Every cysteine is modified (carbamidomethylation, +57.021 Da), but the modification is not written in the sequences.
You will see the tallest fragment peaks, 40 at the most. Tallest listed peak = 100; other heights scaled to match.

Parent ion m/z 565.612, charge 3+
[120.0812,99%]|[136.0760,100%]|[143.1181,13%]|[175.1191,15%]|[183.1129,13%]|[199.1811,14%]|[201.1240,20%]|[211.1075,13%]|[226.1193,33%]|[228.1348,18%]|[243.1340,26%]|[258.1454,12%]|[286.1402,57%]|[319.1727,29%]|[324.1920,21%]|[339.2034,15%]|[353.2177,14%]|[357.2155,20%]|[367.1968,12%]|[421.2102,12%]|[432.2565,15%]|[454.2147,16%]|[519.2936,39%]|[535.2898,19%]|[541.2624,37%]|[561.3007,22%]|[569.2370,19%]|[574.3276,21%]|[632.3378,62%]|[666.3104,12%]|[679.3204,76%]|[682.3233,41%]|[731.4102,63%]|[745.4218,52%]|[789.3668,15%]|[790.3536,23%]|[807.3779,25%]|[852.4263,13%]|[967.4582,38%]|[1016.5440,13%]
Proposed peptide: PQISDISFQCSLGSR
P(correct): 99%
Molecular formula: C71H115N21O25S
Explained intensity: 37%
Bonds covered: 9 of 14
Protein: Elongation factor 3 (SMACR_03040, A0A8S8ZNZ7)
Residues: 694-708
Protein's organism: Sordaria macrospora
Stretches of unproven order: P1-Q2, S4-D5, I6-F8, G13-S14
Labelled peaks:
imm(F) 120.0812
y1 175.1191
b2 226.1193
int. SLG 258.1454
y3 319.1727
b3 339.2034
y4 432.2565
y5 519.2936
b5 541.2624
y6 679.3204
y7-H2O 789.3668
y7-NH3 790.3536
y7 807.3779

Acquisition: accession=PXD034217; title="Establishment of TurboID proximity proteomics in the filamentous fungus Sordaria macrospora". The sample is from Sordaria macrospora. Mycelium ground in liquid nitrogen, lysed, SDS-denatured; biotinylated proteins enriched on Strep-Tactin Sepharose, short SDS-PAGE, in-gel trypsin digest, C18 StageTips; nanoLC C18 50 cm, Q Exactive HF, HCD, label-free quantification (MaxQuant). Sample details: material: mycelium; medium: Sordaria Westergaard's medium with 50 nM biotin and 40 mg/L arginine; time: 4 days growth; treatment: biotin boost 10 µM, 30 min; extract: biotin affinity purification (Strep-Tactin). Digestion protease: trypsin. Instrument | Q Exactive HF. The software merged each recognised isotope cluster into one peak at charge 1.